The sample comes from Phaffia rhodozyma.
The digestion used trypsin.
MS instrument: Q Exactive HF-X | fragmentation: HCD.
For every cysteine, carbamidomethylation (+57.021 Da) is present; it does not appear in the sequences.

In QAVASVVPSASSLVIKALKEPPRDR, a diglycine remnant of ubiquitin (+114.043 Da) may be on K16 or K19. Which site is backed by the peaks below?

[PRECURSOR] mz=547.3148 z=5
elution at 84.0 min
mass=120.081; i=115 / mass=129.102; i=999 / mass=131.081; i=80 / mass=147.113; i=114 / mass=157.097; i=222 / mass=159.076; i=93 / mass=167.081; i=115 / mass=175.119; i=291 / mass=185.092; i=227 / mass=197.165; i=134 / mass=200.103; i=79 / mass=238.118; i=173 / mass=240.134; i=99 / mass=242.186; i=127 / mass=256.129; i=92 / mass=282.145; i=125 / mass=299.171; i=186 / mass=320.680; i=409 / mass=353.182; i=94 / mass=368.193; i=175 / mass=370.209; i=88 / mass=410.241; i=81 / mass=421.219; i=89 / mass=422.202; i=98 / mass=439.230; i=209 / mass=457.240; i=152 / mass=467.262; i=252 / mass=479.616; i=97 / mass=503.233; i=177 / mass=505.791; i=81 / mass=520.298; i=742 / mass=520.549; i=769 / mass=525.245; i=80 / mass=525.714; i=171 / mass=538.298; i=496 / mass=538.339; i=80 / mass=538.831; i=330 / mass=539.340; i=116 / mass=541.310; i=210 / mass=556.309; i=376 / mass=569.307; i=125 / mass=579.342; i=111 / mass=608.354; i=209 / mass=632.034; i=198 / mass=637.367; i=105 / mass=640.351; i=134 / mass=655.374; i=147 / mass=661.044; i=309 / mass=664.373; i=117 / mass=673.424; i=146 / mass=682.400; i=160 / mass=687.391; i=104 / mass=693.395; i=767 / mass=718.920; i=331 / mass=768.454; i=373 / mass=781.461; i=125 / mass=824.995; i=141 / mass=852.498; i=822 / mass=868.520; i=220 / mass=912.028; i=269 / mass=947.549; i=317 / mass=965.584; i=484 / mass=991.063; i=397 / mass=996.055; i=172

Putting the modification on K16 matches y_8++ at 505.791 and y_9++ at 541.310; putting it on K19 does not. The answer is K16, corresponding to QAVASVVPSASSLVIK[GG]ALKEPPRDR.

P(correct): 95%
Fragment matches: int AS-CO at 131.081, int PS-CO at 157.097, int AS at 159.076, int PS-H2O at 167.081, y_1 at 175.119, int PS at 185.092, b_2 at 200.103, int PSA-H2O at 238.118, int LK at 242.186, int PSA at 256.129, b_3-NH3 at 282.145, b_3 at 299.171, y_5++ at 320.680, b_4-NH3 at 353.182, b_4 at 370.209, b_5-H2O at 439.230, b_5 at 457.240, y_11+++ at 479.616, y_8++ at 505.791, b_6-H2O at 538.298, y_9++ at 541.310, b_6 at 556.309, y_14+++ at 579.342, y_15+++ at 608.354, y_16+++ at 632.034, b_7-H2O at 637.367, y_5 at 640.351, b_7 at 655.374, y_17+++ at 661.044, y_18+++ at 693.395, y_11++ at 718.920, y_12++ at 768.454, y_13++ at 824.995, y_14++ at 868.520, y_15++ at 912.028, y_16++ at 947.549, y_17++ at 991.063